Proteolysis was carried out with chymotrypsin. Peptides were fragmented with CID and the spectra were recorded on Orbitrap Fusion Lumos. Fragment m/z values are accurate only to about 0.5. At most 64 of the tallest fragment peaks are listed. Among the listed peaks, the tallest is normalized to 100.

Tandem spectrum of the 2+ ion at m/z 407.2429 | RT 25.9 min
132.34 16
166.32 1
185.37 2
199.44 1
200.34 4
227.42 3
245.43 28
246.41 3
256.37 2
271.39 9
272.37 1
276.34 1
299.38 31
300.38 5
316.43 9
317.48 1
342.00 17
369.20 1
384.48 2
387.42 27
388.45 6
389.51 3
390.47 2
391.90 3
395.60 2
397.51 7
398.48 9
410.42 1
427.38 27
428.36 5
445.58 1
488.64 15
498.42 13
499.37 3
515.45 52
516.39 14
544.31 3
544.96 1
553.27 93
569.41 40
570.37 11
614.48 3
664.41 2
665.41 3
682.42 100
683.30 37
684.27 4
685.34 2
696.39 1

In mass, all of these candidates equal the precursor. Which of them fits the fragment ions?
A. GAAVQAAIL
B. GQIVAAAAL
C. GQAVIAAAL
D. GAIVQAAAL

GAAVQAAIL, option A.

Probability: 99%
Fragment ions: 132.34 = y1, 200.34 = b3, 227.42 = y2-H2O, 245.43 = y2, 271.39 = a4, 299.38 = b4, 316.43 = y3, 387.42 = y4, 388.45 = y4 13C, 398.48 = precursor-H2O^2, 427.38 = b5, 428.36 = b5 13C, 498.42 = b6, 499.37 = b6 13C, 515.45 = y5, 516.39 = y5 13C, 569.41 = b7, 570.37 = b7 13C, 614.48 = y6, 665.41 = b8-NH3, 682.42 = b8, 683.30 = b8 13C